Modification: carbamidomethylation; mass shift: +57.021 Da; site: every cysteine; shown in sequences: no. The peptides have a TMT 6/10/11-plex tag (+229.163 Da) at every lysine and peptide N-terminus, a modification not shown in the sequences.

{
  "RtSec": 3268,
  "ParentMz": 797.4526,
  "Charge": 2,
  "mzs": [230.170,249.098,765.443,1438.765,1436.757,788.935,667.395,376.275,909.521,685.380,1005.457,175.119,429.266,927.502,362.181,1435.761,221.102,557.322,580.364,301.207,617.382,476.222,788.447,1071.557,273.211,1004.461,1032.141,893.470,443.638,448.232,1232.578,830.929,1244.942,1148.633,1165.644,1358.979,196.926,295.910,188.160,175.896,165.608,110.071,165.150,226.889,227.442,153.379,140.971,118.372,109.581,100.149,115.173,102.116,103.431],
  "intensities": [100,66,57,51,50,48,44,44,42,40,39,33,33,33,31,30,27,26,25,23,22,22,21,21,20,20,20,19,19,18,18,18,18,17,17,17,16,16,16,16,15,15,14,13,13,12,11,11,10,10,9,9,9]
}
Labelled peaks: 376.275 is y1 +K | 580.364 is y3 +GF | 667.395 is y4 +S | 909.521 is y6 +LE | 1165.644 is y8 +QQ | 301.207 is b1 +A | 429.266 is b2 +Q | 557.322 is b3 +Q | 685.380 is b4 +Q | 927.502 is b6 +LE | 1071.557 is b8 +SG | 273.211 is a1 | 788.447 is precursor-H2O++ | 788.935 is precursor-NH3++ | 230.170 is whole tag
Sequence: AQQQLESGFK
Probability correct: 99%
Runners-up: none in contention
PTMs: only the fixed ones
Calculated monoisotopic mass: 1592.8928 Da
Share of listed intensity explained: 39%
Bond coverage: 8 of 9
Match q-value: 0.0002
Protein's organism: Felis catus
Neutral mass: 1592.891 Da

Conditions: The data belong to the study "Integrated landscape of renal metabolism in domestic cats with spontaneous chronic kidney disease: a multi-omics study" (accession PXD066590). The biological material was derived from Felis catus. Experimental condition: material: kidney cortex. The proteins had been digested by trypsin. The data come from Orbitrap Fusion Lumos.